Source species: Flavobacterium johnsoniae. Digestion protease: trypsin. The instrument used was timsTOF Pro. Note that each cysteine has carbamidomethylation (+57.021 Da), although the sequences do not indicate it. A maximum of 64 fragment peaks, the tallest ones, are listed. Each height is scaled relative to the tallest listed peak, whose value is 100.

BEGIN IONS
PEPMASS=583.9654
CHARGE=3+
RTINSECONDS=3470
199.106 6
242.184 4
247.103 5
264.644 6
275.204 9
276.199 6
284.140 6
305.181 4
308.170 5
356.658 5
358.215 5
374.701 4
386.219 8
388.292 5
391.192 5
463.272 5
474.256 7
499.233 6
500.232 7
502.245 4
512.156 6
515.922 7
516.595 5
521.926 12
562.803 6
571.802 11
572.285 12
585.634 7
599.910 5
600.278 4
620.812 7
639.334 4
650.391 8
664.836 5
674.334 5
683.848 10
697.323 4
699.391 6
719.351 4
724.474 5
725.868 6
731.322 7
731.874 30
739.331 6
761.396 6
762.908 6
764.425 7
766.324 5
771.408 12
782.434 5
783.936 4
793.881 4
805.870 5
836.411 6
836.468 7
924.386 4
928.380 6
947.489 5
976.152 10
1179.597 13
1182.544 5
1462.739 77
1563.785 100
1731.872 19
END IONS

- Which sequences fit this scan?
  SVTPWNTEANDFIKK
Reliability: near certain

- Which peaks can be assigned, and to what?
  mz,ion
275.204,y2
388.292,y3
650.391,y5
764.425,y6
1179.597,y10
1462.739,y12
731.874,y12^2+
1563.785,y13
947.489,y8-NH3
674.334,y11-H2O^2+
793.881,b14-NH3^2+
199.106,internal-TP
284.140,internal-PW
499.233,internal-TPWN

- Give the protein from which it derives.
  DNA-binding transcriptional regulator, CsgD family (SAMN05444388_101375, A0A1M5GE17), residues 237 to 251.

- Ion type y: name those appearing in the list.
  y2, y3, y5, y6, y10, y12 and y13.

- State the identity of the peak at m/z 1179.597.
  The peak at m/z 1179.597 belongs to y10, i.e. the last 10 residues (NTEANDFIKK), charge 1+.

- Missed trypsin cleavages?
  The sequence shows 1: after K14.